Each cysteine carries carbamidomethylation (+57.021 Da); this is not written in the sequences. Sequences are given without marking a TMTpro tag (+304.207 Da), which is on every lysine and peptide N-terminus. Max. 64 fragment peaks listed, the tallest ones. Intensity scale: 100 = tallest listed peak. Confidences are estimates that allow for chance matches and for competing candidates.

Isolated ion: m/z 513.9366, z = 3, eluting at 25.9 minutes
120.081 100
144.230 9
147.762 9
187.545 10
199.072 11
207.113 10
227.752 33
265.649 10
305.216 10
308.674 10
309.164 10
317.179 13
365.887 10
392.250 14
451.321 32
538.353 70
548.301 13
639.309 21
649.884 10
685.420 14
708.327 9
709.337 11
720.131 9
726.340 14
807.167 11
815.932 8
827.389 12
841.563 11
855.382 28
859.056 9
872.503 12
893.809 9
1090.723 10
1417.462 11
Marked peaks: immonium F (120.08); tag ion (305.22); b1 (392.25); y1 (451.32); y2 (538.35); b3 (639.31); y3 (685.42); b4-H2O (708.33); b4 (726.34); a5 (827.39); b5 (855.38)
Candidate sequences:
* SSCSEFSK (0.99)
Elemental formula: C53[13C]14H108N12[15N]4O22S | Monoisotopic mass: 1538.7896 Da | Explained intensity: 56% | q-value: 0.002 | Neutral mass: 1538.788 Da | Stretches of unproven order: S2-C3

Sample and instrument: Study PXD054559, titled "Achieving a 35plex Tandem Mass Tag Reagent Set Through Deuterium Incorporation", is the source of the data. Species: Homo sapiens. Sample details: material: cells. The protease used was trypsin. Ion dissociation was performed by HCD.